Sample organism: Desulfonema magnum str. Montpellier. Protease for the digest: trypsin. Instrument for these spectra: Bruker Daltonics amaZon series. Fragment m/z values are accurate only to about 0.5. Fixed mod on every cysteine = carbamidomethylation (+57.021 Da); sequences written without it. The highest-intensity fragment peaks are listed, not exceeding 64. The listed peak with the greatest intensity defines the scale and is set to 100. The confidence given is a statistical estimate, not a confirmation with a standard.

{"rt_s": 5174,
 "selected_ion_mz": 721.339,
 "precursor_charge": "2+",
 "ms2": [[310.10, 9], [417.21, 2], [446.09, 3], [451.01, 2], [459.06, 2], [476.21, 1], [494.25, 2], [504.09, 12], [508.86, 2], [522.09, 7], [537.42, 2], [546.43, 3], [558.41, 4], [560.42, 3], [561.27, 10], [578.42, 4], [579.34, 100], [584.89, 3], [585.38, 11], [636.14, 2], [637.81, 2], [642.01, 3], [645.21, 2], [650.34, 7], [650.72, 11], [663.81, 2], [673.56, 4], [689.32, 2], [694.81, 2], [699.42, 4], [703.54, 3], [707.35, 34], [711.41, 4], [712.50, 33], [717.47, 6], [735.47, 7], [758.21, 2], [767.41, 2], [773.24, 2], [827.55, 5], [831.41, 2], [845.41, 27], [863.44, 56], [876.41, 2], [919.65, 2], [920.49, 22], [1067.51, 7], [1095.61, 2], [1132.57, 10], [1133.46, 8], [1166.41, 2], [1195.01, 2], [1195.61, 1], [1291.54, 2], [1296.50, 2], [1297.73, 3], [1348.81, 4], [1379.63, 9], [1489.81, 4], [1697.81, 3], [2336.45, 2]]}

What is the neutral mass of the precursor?
The expression (m/z − 1.00728) × 2 evaluates to 1440.663 Da.

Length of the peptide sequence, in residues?
Length: 14 residues.

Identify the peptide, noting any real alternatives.
  AAMTFGGVQPGDYK [99%]

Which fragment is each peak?
310.10,y_2
707.35,y_6
863.44,y_8
920.49,y_9
1067.51,y_10
584.89,y_11^2
650.72,y_12^2
735.47,b_8
1132.57,b_12
689.32,y_6-H2O
504.09,b_5-H2O
717.47,b_8-H2O
494.25,a_5
561.27,b_6-H2O or y_5-H2O
579.34,y_5 or b_6
845.41,b_9-H2O or y_8-H2O
712.50,precursor-H2O^2
1133.46,b_12 iso1

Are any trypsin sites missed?
Zero missed sites.

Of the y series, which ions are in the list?
y2, y6, y8, y9, y10, y11 and y12.